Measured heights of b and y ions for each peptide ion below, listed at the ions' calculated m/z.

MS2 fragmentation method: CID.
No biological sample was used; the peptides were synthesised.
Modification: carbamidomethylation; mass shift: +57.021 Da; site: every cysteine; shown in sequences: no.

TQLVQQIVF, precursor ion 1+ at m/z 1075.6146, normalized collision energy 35
343.1976:2 [b3]
378.2387:1 [y3]
442.2660:4 [b4]
506.2973:2 [y4]
570.3246:6 [b5]
634.3559:6 [y5]
698.3832:13 [b6]
733.4243:1 [y6]
811.4672:75 [b7]
846.5084:2 [y7]
910.5356:100 [b8]
974.5670:1 [y8]

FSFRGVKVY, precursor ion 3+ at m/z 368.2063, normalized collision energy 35
182.0812:2 [y1]
205.1259:1 [y3^2+]
235.1077:11 [b2]
269.6423:2 [b4^2+]
281.1496:2 [y2]
283.1708:1 [y5^2+]
298.1530:1 [b5^2+]
361.2214:2 [y6^2+]
409.2445:1 [y3]
411.7347:1 [b7^2+]
434.7556:64 [y7^2+]
461.2689:4 [b8^2+]
478.2716:100 [y8^2+]
508.3130:1 [y4]
538.2772:1 [b4]
565.3344:1 [y5]
595.2987:1 [b5]
694.3671:1 [b6]
822.4621:1 [b7]

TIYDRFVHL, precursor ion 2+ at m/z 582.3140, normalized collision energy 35
215.1390:6 [b2]
258.1525:1 [y4^2+]
269.1608:21 [y2]
336.2030:2 [y5^2+]
368.2292:2 [y3]
378.2024:1 [b3]
393.7165:1 [y6^2+]
398.7030:1 [b6^2+]
448.2372:1 [b7^2+]
475.2481:23 [y7^2+]
493.2293:5 [b4]
515.2977:2 [y4]
516.7667:100 [b8^2+]
531.7902:2 [y8^2+]
649.3304:3 [b5]
671.3987:13 [y5]
786.4257:6 [y6]
796.3988:4 [b6]
895.4672:60 [b7]
949.4890:33 [y7]
1032.5261:2 [b8]
1062.5731:1 [y8]

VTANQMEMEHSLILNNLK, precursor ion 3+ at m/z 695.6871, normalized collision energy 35
201.1234:1 [b2]
260.1969:1 [y2]
272.1605:1 [b3]
301.1870:1 [y5^2+]
357.7291:1 [y6^2+]
374.2398:1 [y3]
386.2034:1 [b4]
414.2711:1 [y7^2+]
457.7871:1 [y8^2+]
488.2827:2 [y4]
514.2620:2 [b5]
526.3166:3 [y9^2+]
586.2472:2 [b10^2+]
590.8379:3 [y10^2+]
601.3668:7 [y5]
645.3025:3 [b6]
656.3581:11 [y11^2+]
686.3052:9 [b12^2+]
714.4509:10 [y6]
720.8794:13 [y12^2+]
742.8472:3 [b13^2+]
774.3451:1 [b7]
786.3997:21 [y13^2+]
799.3893:1 [b14^2+]
827.5349:2 [y7]
850.4290:10 [y14^2+]
856.4108:1 [b15^2+]
905.3856:3 [b8]
907.4504:33 [y15^2+]
913.4322:2 [b16^2+]
914.5670:3 [y8]
942.9689:100 [y16^2+]
969.9742:2 [b17^2+]
993.4928:24 [y17^2+]
1034.4281:1 [b9]
1051.6259:1 [y9]
1171.4871:1 [b10]
1180.6685:1 [y10]
1258.5190:1 [b11]
1311.7090:1 [y11]
1371.6031:1 [b12]
1484.6873:1 [b13]
1571.7920:1 [y13]

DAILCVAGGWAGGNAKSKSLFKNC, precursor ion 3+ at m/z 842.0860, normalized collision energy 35
293.0914:1 [y2]
300.1554:8 [b3]
341.1731:1 [y5^2+]
413.2395:5 [b4]
421.1864:2 [y3]
492.2526:1 [y8^2+]
556.3000:1 [y9^2+]
568.2548:3 [y4]
573.2701:4 [b5]
591.8186:1 [y10^2+]
648.8401:1 [y11^2+]
672.3385:6 [b6]
677.3508:2 [y12^2+]
681.3389:2 [y5]
705.8616:10 [y13^2+]
741.3801:10 [y14^2+]
743.3756:9 [b7]
768.3709:4 [y6]
771.3801:1 [b16^2+]
800.3971:4 [b8]
814.8961:2 [b17^2+]
834.4197:2 [y15^2+]
857.4186:1 [b9]
862.9305:17 [y16^2+]
891.4412:70 [y17^2+]
896.4658:2 [y7]
922.4596:2 [b19^2+]
926.9598:84 [y18^2+]
976.4940:53 [y19^2+]
979.0016:2 [b20^2+]
983.4979:3 [y8]
1043.4979:3 [b10]
1052.5359:2 [b21^2+]
1056.5093:100 [y20^2+]
1111.5929:1 [y9]
1113.0514:74 [y21^2+]
1114.5350:34 [b11]
1116.5834:10 [b22^2+]
1169.5934:4 [y22^2+]
1171.5564:1 [b12]
1173.6047:3 [b23^2+]
1182.6300:1 [y10]
1205.1119:1 [y23^2+]
1228.5779:1 [b13]
1296.6729:1 [y11]
1342.6208:1 [b14]
1353.6943:1 [y12]
1410.7158:1 [y13]
1413.6580:1 [b15]
1481.7529:1 [y14]
1541.7529:1 [b16]
1724.8538:1 [y16]

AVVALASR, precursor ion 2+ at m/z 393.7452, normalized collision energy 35
171.1128:39 [b2]
175.1190:10 [y1]
259.1583:2 [y5^2+]
262.1510:22 [y2]
270.1812:18 [b3]
308.6925:32 [y6^2+]
333.1881:38 [y3]
341.2183:33 [b4]
358.2267:11 [y7^2+]
446.2722:33 [y4]
454.3024:35 [b5]
517.3093:34 [y5]
525.3395:21 [b6]
612.3715:8 [b7]
616.3777:100 [y6]